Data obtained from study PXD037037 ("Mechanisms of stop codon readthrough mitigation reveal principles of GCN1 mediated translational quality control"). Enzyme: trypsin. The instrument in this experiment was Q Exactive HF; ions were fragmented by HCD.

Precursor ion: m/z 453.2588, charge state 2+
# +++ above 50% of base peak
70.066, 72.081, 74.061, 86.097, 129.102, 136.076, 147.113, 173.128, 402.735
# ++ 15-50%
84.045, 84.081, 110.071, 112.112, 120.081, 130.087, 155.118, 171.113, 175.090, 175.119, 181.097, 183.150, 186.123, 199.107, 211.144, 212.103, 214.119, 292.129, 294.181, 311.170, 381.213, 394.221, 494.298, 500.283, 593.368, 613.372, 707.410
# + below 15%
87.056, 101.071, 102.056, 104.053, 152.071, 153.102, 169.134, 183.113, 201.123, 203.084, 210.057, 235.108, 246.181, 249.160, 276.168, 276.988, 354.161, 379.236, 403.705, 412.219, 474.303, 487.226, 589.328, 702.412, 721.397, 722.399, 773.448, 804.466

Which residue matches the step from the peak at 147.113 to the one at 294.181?
The spacing of 147.068 matches phenylalanine (F), whose residue mass is 147.068.

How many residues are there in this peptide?
8 amino acid residues.

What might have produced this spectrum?
TPNVISFK (prob. 99%)

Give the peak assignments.
70.066: immonium P
72.081: immonium V
74.061: a1
84.081: immonium K-NH3
86.097: immonium L/I
87.056: immonium N
120.081: immonium F
129.102: y1-H2O
130.087: y1-NH3
147.113: y1
171.113: a2
173.128: IS-CO internal
181.097: b2-H2O
183.113: IS-H2O internal
186.123: NV-CO internal
199.107: b2
201.123: IS internal
212.103: PN internal
214.119: NV internal
235.108: SF internal
294.181: y2
311.170: PNV internal
381.213: y3
394.221: y7-NH3 2+
402.735: y7 2+
412.219: b4
494.298: y4
593.368: y5
707.410: y6
804.466: y7
Probable co-eluting peptide: MALDVVTR (2+, m/z 452.75): y1 175.119, b2 203.084, y2 276.168, y4 474.303, y5 589.328, y6 702.412, y7 773.448